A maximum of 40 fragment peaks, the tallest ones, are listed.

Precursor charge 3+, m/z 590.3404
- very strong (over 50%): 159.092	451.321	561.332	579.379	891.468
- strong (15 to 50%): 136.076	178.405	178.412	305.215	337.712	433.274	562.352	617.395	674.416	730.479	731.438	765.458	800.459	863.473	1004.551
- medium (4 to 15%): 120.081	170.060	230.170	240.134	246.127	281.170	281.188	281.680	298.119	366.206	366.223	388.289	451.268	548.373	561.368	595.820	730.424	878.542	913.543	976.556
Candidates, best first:
* [TMTpro]-QQLGC[Carbamidomethyl]LWQK[TMTpro]	99%
Modifications: a TMTpro tag on the N-terminus, carbamidomethylation on C5 and a TMTpro tag on K9; Calculated monoisotopic mass: 1767.9951 Da; Mass error: +2.4 ppm; Share of listed intensity explained: 65%; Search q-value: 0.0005; Taxon: Homo sapiens; Neutral mass: 1767.999 Da; Residues the ladder does not order: none
Marked peaks: [(451.321, "y1+"), (579.379, "y2+"), (891.468, "b5+"), (159.092, "Imm-W"), (561.332, "b2+"), (731.438, "b4+"), (765.458, "y3+"), (1004.551, "b6+"), (562.352, "y2-NH3+"), (433.274, "b1+"), (674.416, "b3+"), (863.473, "a5+"), (305.215, "cleaved tag"), (976.556, "a6+"), (561.368, "y2-H2O+"), (281.680, "y2-NH3++"), (878.542, "y4+")]

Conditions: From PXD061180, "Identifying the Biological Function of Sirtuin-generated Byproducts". Sample from Homo sapiens. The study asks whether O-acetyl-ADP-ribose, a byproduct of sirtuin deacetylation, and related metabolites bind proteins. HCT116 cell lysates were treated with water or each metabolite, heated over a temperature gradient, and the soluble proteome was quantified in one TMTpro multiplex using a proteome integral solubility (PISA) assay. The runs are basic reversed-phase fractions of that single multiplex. Sample details: strain: HCT116; material: cell lysate; extract: soluble fraction after 48-58 °C heat gradient; multiplexed treatments: water control, O-acetyl-ADP-ribose, ADP-ribose, nicotinamide, NAD, AMP (1 mM each). Protease: trypsin. Note that the data were acquired on Orbitrap Fusion Lumos with HCD fragmentation.